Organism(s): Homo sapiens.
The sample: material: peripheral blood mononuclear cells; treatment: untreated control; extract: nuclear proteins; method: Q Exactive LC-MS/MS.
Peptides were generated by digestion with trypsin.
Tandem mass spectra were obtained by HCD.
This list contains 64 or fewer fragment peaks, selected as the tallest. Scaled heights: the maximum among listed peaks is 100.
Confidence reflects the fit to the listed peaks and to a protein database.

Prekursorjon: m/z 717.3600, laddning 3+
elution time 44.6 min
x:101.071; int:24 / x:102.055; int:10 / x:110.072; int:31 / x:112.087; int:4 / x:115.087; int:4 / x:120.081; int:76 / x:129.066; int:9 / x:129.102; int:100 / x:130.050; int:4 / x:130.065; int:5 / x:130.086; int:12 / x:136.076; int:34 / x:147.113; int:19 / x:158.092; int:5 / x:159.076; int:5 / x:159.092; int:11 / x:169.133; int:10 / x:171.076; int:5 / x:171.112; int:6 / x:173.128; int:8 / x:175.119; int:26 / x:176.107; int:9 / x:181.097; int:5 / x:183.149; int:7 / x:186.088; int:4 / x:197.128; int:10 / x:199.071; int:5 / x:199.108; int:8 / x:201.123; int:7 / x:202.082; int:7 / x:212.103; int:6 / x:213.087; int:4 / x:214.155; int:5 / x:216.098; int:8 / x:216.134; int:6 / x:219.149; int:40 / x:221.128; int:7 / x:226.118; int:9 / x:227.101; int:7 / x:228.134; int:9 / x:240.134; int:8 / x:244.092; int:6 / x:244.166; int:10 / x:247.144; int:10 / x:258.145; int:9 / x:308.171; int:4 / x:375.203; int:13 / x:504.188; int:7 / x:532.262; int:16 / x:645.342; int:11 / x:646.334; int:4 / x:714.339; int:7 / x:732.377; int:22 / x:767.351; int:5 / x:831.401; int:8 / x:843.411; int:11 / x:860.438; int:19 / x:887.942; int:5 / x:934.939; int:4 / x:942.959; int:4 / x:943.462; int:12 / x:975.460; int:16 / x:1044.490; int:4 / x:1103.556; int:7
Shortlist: {"FVQLKNNSDKDQSLGNWR selected as M+1": "60%", "FVQ[Deamidated]LKNNSDKDQSLGNWR": "25%"}
Either deamidation, or the instrument picked a heavier isotope.
From protein: Lamin-B2 (LMNB2, Q03252)
Position in protein: 485-502
Ions assigned for the first candidate: 175.119: y_1; 532.262: y_4; 645.342: y_5; 732.377: y_6; 860.438: y_7; 975.460: y_8; 1103.556: y_9; 767.351: y_13^2+; 831.401: y_14^2+; 887.942: y_15^2+; 247.144: b_2; 375.203: b_3; 158.092: y_1-NH3; 843.411: y_7-NH3; 942.959: y_16-H2O^2+; 943.462: y_16-NH3^2+; 219.149: a_2; 240.134: internal-SLG-H2O; 258.145: internal-SLG; 101.071: Q immonium; 112.087: R-NH3 immonium; 120.081: F immonium; 159.092: W immonium